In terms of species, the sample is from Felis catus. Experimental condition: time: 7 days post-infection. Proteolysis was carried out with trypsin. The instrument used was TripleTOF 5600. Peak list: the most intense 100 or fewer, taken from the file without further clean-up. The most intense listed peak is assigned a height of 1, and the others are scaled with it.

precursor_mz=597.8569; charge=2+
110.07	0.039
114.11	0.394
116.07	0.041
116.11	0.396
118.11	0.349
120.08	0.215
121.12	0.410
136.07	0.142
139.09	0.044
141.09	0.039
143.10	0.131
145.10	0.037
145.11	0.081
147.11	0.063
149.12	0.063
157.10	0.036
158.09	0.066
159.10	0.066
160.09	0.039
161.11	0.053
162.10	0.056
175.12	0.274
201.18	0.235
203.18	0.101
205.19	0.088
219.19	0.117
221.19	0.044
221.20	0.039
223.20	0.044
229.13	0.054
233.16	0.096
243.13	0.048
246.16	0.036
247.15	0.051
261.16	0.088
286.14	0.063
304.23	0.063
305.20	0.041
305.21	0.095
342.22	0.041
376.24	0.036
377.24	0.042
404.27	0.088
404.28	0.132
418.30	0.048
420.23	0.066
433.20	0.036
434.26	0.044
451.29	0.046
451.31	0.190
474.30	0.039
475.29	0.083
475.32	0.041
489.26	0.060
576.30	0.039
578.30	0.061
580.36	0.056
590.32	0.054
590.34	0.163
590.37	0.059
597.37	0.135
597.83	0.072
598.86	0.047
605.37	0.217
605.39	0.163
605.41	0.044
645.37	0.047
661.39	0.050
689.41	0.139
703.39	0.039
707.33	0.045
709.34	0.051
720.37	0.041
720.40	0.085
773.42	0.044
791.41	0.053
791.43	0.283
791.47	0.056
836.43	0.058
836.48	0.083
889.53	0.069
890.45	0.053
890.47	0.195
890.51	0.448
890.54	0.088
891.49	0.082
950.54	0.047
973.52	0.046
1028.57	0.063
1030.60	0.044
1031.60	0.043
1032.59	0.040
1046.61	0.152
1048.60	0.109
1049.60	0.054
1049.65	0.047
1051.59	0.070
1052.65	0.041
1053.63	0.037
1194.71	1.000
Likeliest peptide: [+304.2054]-VADVFLAR
ID confidence: near certain, 99%
PTMs: an iTRAQ 8-plex tag on the N-terminus; Elemental formula: C48[13C]7H91N14[15N]O14; Backbone bonds with an ion: 7 of 7; Taxon: Felis catus; Residues whose order the peaks leave open: none
Marked peaks:
175.12 y1
246.16 y2
605.37 y5
720.40 y6
791.43 y7
404.28 b1
475.32 b2
590.34 b3
689.41 b4
836.48 b5
158.09 y1-NH3
229.13 y2-NH3
703.39 y6-NH3
773.42 y7-H2O
1194.71 prec
305.21 cleaved tag
114.11 tag reporter
116.11 tag reporter
118.11 tag reporter
121.12 tag reporter